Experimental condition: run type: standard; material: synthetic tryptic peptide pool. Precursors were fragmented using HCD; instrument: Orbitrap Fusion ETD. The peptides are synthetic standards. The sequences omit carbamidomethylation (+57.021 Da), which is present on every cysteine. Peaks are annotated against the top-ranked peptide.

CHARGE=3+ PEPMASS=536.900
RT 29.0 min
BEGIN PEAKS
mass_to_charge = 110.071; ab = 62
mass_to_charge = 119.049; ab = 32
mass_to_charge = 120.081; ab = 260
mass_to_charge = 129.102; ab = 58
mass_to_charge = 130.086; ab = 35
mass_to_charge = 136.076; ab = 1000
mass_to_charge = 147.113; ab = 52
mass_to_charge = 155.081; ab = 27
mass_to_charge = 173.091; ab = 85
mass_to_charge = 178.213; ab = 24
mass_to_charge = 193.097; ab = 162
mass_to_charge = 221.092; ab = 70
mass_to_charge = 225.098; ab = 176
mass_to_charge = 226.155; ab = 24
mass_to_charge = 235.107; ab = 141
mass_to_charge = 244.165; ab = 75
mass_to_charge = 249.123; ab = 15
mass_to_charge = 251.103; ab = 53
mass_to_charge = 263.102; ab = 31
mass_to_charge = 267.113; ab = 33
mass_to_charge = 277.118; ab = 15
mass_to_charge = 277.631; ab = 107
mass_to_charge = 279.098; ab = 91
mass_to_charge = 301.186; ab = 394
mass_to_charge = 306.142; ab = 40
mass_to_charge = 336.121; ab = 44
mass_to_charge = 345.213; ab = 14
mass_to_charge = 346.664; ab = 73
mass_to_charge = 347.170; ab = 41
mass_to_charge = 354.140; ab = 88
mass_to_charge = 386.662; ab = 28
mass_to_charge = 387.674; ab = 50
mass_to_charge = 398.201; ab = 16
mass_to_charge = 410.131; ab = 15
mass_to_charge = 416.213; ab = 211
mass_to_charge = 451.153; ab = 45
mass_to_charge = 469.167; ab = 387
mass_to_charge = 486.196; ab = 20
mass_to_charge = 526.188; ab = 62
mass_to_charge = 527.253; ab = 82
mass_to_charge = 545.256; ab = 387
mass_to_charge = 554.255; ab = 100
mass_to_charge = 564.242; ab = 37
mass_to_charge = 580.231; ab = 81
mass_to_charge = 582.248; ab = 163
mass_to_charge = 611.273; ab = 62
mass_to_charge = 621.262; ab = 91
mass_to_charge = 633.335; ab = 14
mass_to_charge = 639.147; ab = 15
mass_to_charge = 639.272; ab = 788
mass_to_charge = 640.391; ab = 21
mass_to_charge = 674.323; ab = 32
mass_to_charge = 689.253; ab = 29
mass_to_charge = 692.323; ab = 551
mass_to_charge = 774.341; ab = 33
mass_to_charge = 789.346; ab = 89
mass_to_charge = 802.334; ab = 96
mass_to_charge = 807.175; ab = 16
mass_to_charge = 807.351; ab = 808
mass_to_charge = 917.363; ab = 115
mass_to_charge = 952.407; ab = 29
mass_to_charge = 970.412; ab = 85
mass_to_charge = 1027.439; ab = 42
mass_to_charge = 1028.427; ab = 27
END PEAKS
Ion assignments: 147.113 is y(1) +K, 244.165 is y(2) +P, 301.186 is y(3) +G, 416.213 is y(4) +D, 545.256 is y(5) +E, 692.323 is y(6) +F, 346.664 is y(6) 2+, 807.351 is y(7) +D, 970.412 is y(8) +Y, 1027.439 is y(9) +G, 225.098 is b(2) +SH, 354.140 is b(3) +E, 469.167 is b(4) +D, 582.248 is b(5) +I, 639.272 is b(6) +G, 802.334 is b(7) +Y, 917.363 is b(8) +D, 129.102 is y(1)-H2O, 130.086 is y(1)-NH3, 226.155 is y(2)-H2O, 398.201 is y(4)-H2O, 789.346 is y(7)-H2O, 952.407 is y(8)-H2O, 451.153 is b(4)-H2O, 564.242 is b(5)-H2O, 621.262 is b(6)-H2O, 554.255 is a(5), 611.273 is a(6), 774.341 is a(7), 155.081 is int(GP), 193.097 is int(GY-CO), 221.092 is int(GY), 235.107 is int(DF-CO), 249.123 is int(FE-CO), 251.103 is int(YD-CO), 263.102 is int(DF), 267.113 is int(HE), 277.118 is int(FE), 279.098 is int(YD), 336.121 is int(GYD), 110.071 is immonium H, 120.081 is immonium F, 136.076 is immonium Y, 347.170 is y(6) 2+ M+1, 1028.427 is y(9) M+1
ID: SHEDIGYDFEDGPK, probability 0.99
Modifications: none; Chemical formula: C70H97N17O27; Explained intensity: 90%; Cleavages seen: 12 of 13; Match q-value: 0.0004; Precursor neutral mass: 1607.678 Da; Residues whose order the peaks leave open: S1-H2